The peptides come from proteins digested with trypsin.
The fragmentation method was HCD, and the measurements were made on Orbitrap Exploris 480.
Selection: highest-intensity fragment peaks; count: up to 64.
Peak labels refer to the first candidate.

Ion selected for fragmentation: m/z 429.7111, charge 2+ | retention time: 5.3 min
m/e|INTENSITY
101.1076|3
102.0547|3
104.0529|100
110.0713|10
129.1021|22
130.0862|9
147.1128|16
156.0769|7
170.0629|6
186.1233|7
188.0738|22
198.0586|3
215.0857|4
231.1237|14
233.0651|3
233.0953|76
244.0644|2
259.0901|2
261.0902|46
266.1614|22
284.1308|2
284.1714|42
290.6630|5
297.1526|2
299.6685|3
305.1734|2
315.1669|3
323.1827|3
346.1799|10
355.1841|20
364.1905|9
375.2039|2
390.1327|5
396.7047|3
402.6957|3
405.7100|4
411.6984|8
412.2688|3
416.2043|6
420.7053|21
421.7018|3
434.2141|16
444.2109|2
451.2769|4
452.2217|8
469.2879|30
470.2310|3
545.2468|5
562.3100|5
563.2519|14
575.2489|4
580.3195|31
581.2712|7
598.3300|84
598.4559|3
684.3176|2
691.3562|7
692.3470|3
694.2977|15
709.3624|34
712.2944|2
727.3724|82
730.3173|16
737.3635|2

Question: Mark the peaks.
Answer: 104.0529 is imm M | 598.3300 is y5 | 727.3724 is y6 | 233.0953 is a2 | 261.0902 is b2 | 284.1714 is y2 | 709.3624 is y6-H2O | 580.3195 is y5-H2O | 469.2879 is y4 | 129.1021 is y1-H2O | 266.1614 is y2-H2O | 420.7053 is precursor-H2O 2+ | 355.1841 is y6-H2O 2+ | 147.1128 is y1 | 694.2977 is b6-H2O | 110.0713 is imm H | 130.0862 is y1-NH3 | 364.1905 is y6 2+ | 452.2217 is internal EGKH | 186.1233 is internal GK | 390.1327 is b3 | 290.6630 is y5-H2O 2+ | 451.2769 is y4-H2O | 575.2489 is b5 | 101.1076 is imm K | 412.2688 is y3 | 323.1827 is internal GKH | 315.1669 is internal EGK | 299.6685 is y5 2+ | 102.0547 is imm E | 259.0901 is internal EE | 444.2109 is internal EEGK

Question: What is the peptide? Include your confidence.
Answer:
1) MEEGKHK - near certain

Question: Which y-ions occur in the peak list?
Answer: y1, y2, y3, y4, y5 and y6.

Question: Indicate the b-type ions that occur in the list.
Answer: b2, b3 and b5.

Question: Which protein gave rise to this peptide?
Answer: Uncharacterized protein (Amuc_0883, B2UQI1), residues 23 to 29.

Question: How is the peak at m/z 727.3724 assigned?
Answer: m/z 727.3724 is assigned as y6, that is, the last 6 residues (EEGKHK), charge 1+.